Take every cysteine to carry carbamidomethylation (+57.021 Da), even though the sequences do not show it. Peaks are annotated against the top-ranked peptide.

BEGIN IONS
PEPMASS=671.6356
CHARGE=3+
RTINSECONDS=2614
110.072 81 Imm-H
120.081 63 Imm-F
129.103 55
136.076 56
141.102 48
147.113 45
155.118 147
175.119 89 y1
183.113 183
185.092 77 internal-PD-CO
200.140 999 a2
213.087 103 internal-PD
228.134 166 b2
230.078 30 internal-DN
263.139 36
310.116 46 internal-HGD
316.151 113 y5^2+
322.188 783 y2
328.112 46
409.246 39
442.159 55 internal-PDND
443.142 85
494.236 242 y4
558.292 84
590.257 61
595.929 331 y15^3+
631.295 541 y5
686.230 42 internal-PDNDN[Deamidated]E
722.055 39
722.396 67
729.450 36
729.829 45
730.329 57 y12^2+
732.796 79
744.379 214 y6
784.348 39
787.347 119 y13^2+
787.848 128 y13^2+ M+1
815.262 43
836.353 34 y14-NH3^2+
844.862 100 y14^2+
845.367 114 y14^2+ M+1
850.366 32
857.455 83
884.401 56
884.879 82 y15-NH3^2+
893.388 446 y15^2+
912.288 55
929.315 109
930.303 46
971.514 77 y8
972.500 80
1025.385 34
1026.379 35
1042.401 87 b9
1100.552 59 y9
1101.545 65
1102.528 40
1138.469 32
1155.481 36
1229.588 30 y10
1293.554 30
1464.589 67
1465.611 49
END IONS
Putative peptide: NLPDNDN[Deamidated]EENLIHGDFR (50%) or NLPDN[Deamidated]DNEENLIHGDFR (45%)
Localization is not certain.
Protein: Acyl-CoA dehydrogenase family member 11 (ACAD11, Q709F0)
Position in protein: 208-224
Species: Homo sapiens
Precursor neutral mass: 2011.885 Da

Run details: Biological source: Homo sapiens. Enzyme: trypsin. How were the ions fragmented? By HCD.